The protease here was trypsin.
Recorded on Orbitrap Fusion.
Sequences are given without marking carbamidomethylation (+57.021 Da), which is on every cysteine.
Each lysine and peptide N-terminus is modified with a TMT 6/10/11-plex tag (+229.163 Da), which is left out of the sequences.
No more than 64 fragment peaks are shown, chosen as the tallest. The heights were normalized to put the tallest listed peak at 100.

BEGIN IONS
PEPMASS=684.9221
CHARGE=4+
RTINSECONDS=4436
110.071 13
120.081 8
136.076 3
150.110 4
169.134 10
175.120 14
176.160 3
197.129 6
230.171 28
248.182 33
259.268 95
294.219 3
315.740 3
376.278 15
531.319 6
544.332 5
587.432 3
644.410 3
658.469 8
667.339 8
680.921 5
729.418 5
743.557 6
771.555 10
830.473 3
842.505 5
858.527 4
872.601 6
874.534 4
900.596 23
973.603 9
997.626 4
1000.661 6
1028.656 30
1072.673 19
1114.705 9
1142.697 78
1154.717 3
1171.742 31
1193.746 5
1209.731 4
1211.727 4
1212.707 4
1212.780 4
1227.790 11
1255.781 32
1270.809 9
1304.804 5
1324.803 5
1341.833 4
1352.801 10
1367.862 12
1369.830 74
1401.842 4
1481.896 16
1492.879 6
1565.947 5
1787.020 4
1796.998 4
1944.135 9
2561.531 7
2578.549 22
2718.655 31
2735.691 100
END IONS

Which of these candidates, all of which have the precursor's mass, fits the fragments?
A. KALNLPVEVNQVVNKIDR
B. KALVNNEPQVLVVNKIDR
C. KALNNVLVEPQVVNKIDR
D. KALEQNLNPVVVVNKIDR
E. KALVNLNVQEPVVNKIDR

Selected: D, KALEQNLNPVVVVNKIDR. Series b and y, matched ions: 8 for A, 9 for B, 8 for C, 18 for D and 8 for E.

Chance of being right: 0.99
Identified fragments:
169.134,internal PV-CO
175.120,y1
197.129,internal PV
230.171,cleaved tag
294.219,b1++
587.432,b1
658.469,b2
743.557,a3
771.555,b3
872.601,a4
874.534,y5
900.596,b4
973.603,y6
1000.661,a5
1028.656,b5
1072.673,y7
1114.705,a6
1142.697,b6
1154.717,y8-NH3
1171.742,y8
1227.790,a7
1255.781,b7
1270.809,y9
1341.833,a8
1352.801,b8-NH3
1367.862,y10
1369.830,b8
1481.896,y11
1565.947,b10